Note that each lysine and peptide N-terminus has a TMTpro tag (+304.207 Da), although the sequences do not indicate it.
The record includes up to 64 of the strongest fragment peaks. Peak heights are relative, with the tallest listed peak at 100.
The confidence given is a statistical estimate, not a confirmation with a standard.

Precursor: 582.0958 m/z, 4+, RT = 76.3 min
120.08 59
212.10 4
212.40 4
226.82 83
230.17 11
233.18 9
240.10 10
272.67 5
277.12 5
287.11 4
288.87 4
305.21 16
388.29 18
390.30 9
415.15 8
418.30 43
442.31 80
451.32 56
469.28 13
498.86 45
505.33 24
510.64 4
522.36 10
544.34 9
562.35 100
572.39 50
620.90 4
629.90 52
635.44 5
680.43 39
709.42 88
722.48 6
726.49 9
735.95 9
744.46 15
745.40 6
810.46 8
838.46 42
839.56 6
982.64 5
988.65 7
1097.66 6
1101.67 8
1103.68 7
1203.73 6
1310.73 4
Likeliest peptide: ISGFEQTDFLKK
Match probability: 99%
Molecular formula: C89[13C]21H176N18[15N]6O29
Monoisotopic mass: 2324.3562 Da
Matched intensity: 74%
Cleavages seen: 11 of 11
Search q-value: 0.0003
Protein match: beta-lactamase (Bd3212, Q6MIE8)
Protein positions: 185-196
Protein's organism: Bdellovibrio bacteriovorus
Fragment ions:
- 451.32: y1
- 442.31: y2^2+
- 498.86: y3^2+
- 572.39: y4^2+
- 629.90: y5^2+
- 680.43: y6^2+
- 744.46: y7^2+
- 418.30: b1
- 505.33: b2
- 562.35: b3
- 709.42: b4
- 838.46: b5
- 620.90: y5-H2O^2+
- 735.95: y7-NH3^2+
- 544.34: b3-H2O
- 390.30: a1
- 810.46: a5
- 277.12: internal FE
- 120.08: immonium F
- 305.21: tag ion

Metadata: The specimen is from Bdellovibrio bacteriovorus HD100. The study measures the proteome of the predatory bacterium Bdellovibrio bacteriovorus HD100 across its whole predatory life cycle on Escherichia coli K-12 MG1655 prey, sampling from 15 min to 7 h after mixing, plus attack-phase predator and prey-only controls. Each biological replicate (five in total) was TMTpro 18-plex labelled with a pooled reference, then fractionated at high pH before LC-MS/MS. The sample: strain: HD100 and K-12 MG1655; material: cell pellet; genotype: wild type; medium: Ca/HEPES buffer. Protease used: trypsin. Instrument of acquisition: Orbitrap Fusion Lumos.